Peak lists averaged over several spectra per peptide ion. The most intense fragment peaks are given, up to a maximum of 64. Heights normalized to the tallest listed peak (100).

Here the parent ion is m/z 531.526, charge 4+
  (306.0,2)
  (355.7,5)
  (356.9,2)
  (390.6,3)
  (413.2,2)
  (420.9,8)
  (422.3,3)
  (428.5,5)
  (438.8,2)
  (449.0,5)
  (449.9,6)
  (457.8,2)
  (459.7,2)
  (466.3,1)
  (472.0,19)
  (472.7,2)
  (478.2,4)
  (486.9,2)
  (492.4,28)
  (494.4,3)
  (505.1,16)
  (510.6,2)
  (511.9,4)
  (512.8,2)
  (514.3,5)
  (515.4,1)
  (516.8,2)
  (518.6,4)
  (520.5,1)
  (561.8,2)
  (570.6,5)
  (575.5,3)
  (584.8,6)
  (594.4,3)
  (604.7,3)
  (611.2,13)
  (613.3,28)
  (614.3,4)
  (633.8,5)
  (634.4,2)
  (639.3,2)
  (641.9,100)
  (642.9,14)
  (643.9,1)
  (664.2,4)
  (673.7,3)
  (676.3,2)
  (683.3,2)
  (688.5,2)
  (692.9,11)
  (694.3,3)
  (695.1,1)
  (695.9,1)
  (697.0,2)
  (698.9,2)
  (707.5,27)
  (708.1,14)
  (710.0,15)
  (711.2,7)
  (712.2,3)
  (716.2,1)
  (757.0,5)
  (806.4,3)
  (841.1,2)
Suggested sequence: NANLVVVMGGNAAEAHPVGFR
Posterior probability: 99%
Modifications: none
Cleavages seen: 7 of 20
Protein match: Formate dehydrogenase-O major subunit (fdoG, P32176)
Organism: Escherichia coli
Fragment annotation: y14(3+) 472.0, y9(2+) 492.4, y15(3+) 505.1, y11(2+) 584.8, b6 611.2, y12(2+) 613.3, y13(2+) 641.9, y14(2+) 707.5, b7 710.0, y16(2+) 806.4, b8 841.1

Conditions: Origin (species): Escherichia coli. Fragmentation method: CID. Fragment masses are of low resolution, good to about 0.5 m/z.